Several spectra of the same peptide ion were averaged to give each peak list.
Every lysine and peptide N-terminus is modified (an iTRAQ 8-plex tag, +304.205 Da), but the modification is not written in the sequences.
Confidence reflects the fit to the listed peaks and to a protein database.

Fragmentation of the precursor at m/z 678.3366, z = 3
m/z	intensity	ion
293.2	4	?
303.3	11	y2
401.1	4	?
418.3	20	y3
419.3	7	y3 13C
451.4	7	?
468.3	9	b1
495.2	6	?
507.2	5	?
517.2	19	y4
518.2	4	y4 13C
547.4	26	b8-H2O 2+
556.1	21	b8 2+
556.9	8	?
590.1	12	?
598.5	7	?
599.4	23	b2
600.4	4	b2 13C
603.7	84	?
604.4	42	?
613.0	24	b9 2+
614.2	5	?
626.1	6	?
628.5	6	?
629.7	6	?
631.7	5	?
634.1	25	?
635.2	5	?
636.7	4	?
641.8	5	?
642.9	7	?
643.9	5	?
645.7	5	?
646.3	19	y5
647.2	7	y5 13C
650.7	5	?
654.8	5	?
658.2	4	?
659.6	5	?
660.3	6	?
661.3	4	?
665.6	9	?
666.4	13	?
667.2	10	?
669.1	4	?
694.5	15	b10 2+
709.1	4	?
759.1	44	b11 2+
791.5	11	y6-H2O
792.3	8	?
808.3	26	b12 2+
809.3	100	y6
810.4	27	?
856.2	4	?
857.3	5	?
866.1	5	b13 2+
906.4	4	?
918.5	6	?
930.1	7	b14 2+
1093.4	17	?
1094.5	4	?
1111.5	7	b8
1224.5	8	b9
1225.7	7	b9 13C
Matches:
#1 YMPGGAETIYEVDQR (99%)
Modified residues: only the fixed ones | Elemental formula: C82[13C]7H137N22[15N]O29S | From protein: Probable cytosolic oligopeptidase A (CYOP, Q949P2)

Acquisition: Taxon: Arabidopsis thaliana. Which fragmentation method? CID. The fragment scans are low resolution (about ±0.5 m/z).